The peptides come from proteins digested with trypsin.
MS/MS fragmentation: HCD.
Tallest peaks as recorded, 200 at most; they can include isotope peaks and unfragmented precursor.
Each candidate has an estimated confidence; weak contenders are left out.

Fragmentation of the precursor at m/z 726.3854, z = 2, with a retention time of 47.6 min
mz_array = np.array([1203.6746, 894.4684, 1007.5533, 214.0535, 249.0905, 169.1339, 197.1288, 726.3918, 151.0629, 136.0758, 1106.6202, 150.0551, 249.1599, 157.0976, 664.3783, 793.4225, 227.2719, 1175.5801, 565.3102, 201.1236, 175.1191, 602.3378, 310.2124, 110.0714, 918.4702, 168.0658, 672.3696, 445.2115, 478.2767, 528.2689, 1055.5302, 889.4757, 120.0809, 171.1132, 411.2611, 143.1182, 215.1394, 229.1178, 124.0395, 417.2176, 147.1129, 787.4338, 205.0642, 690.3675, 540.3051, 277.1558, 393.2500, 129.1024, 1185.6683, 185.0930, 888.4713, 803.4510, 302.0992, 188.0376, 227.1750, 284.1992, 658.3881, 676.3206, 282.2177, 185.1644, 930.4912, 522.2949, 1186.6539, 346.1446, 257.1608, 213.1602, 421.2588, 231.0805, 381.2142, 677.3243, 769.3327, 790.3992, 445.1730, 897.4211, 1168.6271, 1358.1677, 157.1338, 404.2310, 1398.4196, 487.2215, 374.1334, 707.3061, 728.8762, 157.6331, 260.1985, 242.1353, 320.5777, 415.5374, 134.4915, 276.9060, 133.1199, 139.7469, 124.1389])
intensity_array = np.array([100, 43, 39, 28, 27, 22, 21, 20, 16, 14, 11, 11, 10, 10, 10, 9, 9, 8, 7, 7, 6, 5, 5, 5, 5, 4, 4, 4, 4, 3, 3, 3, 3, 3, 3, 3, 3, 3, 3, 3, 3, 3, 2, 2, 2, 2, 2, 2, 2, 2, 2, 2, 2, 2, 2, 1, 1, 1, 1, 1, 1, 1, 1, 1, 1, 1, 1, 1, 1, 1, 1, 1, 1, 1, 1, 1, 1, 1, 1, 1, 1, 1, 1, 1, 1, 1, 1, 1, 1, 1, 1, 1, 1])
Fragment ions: 175.12 [y1 +R] | 421.26 [y3 +FV] | 478.28 [y4 +G] | 565.31 [y5 +S] | 664.38 [y6 +V] | 793.42 [y7 +E] | 894.47 [y8 +T] | 1007.55 [y9 +I] | 1106.62 [y10 +V] | 1203.67 [y11 +P] | 602.34 [y11++] | 249.09 [b2 +TM(+15.99)] | 346.14 [b3 +P] | 445.21 [b4 +V] | 257.16 [y2-NH3] | 404.23 [y3-NH3] | 1185.67 [y11-H2O] | 1186.65 [y11-NH3] | 185.09 [b2-CH4SO] | 231.08 [b2-H2O] | 381.21 [b4-CH4SO] | 417.22 [a4] | 169.13 [int. PV-CO] | 185.16 [int. VI-CO] | 197.13 [int. PV] | 201.12 [int. EV-CO] | 213.16 [int. VI] | 215.14 [int. IT] | 229.12 [int. EV] | 310.21 [int. PVI] | 411.26 [int. PVIT] | 540.31 [int. PVITE] | 120.08 [imm F]
Peptide candidates:
1. TM(+15.99)PVITEVSGFVR (confidence 99%)
Molecular formula: C64H106N16O20S
Calculated monoisotopic mass: 1450.7490 Da
Precursor mass error: +5.0 ppm
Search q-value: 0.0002
Stretches of unproven order: T1-M2, F11-V12